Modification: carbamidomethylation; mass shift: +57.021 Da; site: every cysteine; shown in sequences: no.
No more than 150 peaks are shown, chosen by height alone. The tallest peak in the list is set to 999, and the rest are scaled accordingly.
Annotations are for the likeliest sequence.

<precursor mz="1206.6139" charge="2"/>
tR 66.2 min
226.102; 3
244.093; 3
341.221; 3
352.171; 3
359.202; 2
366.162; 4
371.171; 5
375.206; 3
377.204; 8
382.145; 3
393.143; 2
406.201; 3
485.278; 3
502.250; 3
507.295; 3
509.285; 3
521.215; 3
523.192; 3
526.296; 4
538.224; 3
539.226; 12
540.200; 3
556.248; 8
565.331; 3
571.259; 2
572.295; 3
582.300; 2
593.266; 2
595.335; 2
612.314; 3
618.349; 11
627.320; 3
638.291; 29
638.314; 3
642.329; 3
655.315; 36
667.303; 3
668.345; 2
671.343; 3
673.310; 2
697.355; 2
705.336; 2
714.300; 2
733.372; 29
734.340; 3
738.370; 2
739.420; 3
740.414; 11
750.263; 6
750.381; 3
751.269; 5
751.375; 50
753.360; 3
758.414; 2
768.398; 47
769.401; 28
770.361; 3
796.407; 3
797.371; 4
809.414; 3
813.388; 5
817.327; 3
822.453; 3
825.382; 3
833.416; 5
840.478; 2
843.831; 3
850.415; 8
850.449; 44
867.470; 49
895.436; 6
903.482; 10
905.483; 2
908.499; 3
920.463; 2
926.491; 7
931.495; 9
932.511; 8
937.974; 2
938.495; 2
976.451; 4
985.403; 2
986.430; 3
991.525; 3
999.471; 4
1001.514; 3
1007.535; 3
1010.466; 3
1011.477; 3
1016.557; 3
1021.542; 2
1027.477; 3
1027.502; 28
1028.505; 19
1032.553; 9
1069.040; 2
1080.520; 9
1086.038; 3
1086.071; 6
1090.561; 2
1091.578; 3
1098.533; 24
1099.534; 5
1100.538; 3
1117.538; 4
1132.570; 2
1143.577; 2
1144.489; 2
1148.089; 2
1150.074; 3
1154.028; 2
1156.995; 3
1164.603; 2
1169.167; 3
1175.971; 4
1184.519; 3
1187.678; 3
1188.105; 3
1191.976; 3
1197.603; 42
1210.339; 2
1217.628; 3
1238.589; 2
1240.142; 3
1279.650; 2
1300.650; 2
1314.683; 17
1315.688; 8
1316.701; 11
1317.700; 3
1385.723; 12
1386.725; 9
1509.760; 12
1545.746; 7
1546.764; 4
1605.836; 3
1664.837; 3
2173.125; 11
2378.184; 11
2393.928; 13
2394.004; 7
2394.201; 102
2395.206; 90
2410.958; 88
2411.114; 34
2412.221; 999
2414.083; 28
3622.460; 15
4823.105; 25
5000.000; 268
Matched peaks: 377.20 (y3 +TEK) | 618.35 (y5 +QL) | 733.37 (y6 +D) | 903.48 (y8 +AV) | 1016.56 (y9 +I) | 1217.63 (y11 +SN) | 1314.68 (y12 +P) | 1385.72 (y13 +A) | 1545.75 (y14 +C) | 1021.54 (y19²⁺) | 371.17 (b3 +QNQ) | 556.25 (b5 +GQ) | 655.32 (b6 +V) | 768.40 (b7 +L) | 867.47 (b8 +V) | 1027.50 (b9 +C) | 1098.53 (b10 +A) | 1509.76 (b14) | 920.46 (y17-NH3²⁺) | 539.23 (b5-NH3) | 638.29 (b6-NH3) | 750.38 (b7-H2O) | 751.38 (b7-NH3) | 850.45 (b8-NH3) | 1010.47 (b9-NH3) | 1080.52 (b10-H2O) | 627.32 (a6) | 1197.60 (precursor-H2O²⁺) | 2412.22 (precursor) | 341.22 (internal QVL) | 769.40 (b7+i) | 1011.48 (b9-NH3+i) | 1028.51 (b9+i) | 1099.53 (b10+i) | 1100.54 (b10+2i) | 1315.69 (y12+i) | 1316.70 (y12+2i) | 1317.70 (y12+3i) | 1386.73 (y13+i)
Top candidate: QNQGQVLVCAPSNIAVDQLTEK
ID confidence: probable
Mods: only the fixed ones
Molecular formula: C101H170N30O36S
Calculated monoisotopic mass: 2411.2115 Da
Error: +0.7 ppm
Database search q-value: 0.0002
Measured neutral mass: 2411.213 Da

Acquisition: The sample was obtained from Adineta vaga. Recorded for this sample: material: whole animal soluble protein extract. Proteins were cut into peptides with trypsin. Spectra from timsTOF Pro.